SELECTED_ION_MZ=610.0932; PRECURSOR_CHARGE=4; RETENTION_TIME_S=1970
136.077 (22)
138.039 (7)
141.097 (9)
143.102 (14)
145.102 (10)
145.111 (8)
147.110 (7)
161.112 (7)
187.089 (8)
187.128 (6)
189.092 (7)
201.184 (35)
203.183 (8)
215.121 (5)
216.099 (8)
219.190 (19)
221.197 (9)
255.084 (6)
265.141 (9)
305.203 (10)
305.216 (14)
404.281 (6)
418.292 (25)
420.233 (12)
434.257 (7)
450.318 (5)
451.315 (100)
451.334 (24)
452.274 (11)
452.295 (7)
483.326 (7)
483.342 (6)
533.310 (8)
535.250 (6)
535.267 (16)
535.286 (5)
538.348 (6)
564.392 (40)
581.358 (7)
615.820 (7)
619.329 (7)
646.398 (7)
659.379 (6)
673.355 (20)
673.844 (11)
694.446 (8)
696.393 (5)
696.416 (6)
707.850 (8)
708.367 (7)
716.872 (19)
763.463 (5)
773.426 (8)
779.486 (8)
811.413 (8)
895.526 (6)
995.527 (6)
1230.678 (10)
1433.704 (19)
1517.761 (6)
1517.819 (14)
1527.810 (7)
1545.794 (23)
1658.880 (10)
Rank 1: [iTRAQ8plex]-DDLRLPTDDSLLSQIK[iTRAQ8plex] [0.99]
Modified residues: an iTRAQ 8-plex tag on the N-terminus and an iTRAQ 8-plex tag on K16
Elemental formula: C92[13C]14H181N27[15N]2O35
Monoisotopic mass: 2436.3685 Da
Bonds covered: 10 of 15
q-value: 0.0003
Residues whose order the peaks leave open: R4-D8, S13-Q14
Explained peaks: 420.233 is b1, 451.315 is y1, 535.267 is b2, 564.392 is y2, 615.820 is b8^2, 673.355 is b9^2, 707.850 is b10-H2O^2, 716.872 is b10^2, 779.486 is y4, 895.526 is y13^2, 1230.678 is b8, 1527.810 is b11-H2O, 1545.794 is b11, 1658.880 is b12

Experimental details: The origin of the sample is Arachis hypogaea. The sample: run type: fraction series; material: shell; extract: high-pH reversed-phase peptide fraction; itraq channels: mixed treatment conditions. Proteins were digested with trypsin. Source instrument: TripleTOF 5600.